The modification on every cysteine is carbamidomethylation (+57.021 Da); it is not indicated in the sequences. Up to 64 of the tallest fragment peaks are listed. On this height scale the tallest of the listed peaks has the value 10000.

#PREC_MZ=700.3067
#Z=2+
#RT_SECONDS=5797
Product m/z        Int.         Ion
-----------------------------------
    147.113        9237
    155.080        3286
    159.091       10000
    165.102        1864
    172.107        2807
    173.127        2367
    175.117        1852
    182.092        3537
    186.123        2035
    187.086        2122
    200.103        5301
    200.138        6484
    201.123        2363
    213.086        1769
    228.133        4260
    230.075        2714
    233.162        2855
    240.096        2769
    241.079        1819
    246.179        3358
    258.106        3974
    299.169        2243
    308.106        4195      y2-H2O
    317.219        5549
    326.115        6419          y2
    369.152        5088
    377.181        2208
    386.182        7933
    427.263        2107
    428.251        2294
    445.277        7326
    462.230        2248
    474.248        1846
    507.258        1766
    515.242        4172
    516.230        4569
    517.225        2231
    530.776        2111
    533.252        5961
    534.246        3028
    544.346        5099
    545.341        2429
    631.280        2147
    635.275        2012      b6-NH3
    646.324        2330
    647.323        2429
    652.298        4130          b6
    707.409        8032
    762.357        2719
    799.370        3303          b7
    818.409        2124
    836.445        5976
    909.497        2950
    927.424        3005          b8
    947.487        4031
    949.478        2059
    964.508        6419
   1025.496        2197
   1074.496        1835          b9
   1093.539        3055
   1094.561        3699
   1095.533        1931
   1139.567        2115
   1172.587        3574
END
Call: QHVSEAFQFCF 0.90
Formula: C64H86N16O18S
Monoisotopic mass: 1398.6027 Da
Explained intensity: 11%
Bond coverage: 4 of 10
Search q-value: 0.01
Precursor neutral mass: 1398.599 Da
Probably mixed in: QAWFIDNQEQEYVQAVK/3 at m/z 699.34, with 147.113 = y1 | 200.103 = b2 | 246.179 = y2 | 317.219 = y3 | 386.182 = b3 | 445.277 = y4 | 544.346 = y5 | 707.409 = y6 | 836.445 = y7 | 964.508 = y8 | 1093.539 = y9

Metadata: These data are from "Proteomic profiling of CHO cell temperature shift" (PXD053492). Material from Cricetulus griseus was analysed. Experimental condition: strain: CHO-K1 (monoclonal antibody producing); material: cells; medium: SFM-II; treatment: 37 °C (no shift). The protein sample was treated with trypsin for digestion. Fragmentation by HCD; spectra measured on Orbitrap Eclipse.